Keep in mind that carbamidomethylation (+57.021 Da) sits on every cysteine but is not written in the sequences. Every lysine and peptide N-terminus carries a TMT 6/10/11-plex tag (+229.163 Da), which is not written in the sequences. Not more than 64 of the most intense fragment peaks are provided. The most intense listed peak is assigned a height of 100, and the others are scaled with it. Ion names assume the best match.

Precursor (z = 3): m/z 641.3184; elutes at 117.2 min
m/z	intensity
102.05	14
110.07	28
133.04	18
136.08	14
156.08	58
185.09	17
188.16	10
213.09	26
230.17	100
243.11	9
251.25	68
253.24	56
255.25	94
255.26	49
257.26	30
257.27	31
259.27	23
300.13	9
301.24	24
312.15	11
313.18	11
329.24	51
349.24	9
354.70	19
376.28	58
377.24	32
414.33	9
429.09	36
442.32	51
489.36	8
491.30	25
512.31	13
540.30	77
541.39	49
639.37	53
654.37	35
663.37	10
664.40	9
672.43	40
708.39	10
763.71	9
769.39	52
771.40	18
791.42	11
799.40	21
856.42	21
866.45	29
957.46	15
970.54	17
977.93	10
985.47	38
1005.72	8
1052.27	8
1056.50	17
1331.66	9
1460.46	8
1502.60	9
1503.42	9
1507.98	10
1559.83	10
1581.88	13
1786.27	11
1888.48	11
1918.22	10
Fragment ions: y1 +K (376.28), y2 +D (491.30), y3 +Y (654.37), y4 +D (769.39), y5 +P (866.45), b1 +F (377.24), b2 +Y (540.30), b3 +V (639.37), b4 +C (799.40), b5 +G (856.42), b6 +E (985.47), b7 +A (1056.50), a1 (349.24), a2 (512.31), a4 (771.40), a6 (957.46), E immonium (102.05), C(cam) immonium (133.04), Y immonium (136.08), intact tag (230.17)
Shortlist:
1) FYVCGEAPDYDK [99%]
Mass error: +0.0 ppm | Intensity explained: 40% | Cleavages seen: 11 of 11 | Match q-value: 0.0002 | Organism: Cyprinodon variegatus | Precursor neutral mass: 1920.933 Da

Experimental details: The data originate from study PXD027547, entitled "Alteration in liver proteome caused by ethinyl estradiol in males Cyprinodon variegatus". Sample species: Cyprinodon variegatus. Sample conditions: run type: fraction series; material: liver; sex: male; TMT mix: 5 ethinyl estradiol 100 ng/L pools and 5 solvent control (DMSO) pools; time: 7 days exposure. Protease: trypsin. Mass spectrometer: LTQ Orbitrap Elite.